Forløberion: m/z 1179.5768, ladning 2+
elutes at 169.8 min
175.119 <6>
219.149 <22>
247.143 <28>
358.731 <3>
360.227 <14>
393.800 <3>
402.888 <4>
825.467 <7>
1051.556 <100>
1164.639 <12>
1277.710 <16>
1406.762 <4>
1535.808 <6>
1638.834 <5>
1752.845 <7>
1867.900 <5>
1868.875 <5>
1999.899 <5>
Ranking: {"VFIMDNCEELIPEYLNFIR": 0.99}
Molecular formula: C108H164N24O31S2
Mass error: -1.9 ppm
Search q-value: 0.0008
Source protein: Heat shock protein 90 alpha family class A member 1 (HSP90AA1, A0ABI7XXT9)
Precursor neutral mass: 2357.139 Da
Annotation: y8 = 1051.556; b2 = 247.143; a2 = 219.149; y10 = 1277.710; b3 = 360.227; y9 = 1164.639; y14 = 1752.845; y6 = 825.467; y1 = 175.119; y12 = 1535.808; y15 = 1867.900; y13 = 1638.834; y11 = 1406.762

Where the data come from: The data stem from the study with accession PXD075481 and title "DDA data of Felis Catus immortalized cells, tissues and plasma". The sample was obtained from Felis catus. Conditions of this sample: material: brain tissue; health: healthy. Proteins were digested with trypsin. Run on Q Exactive HF, fragmented with HCD.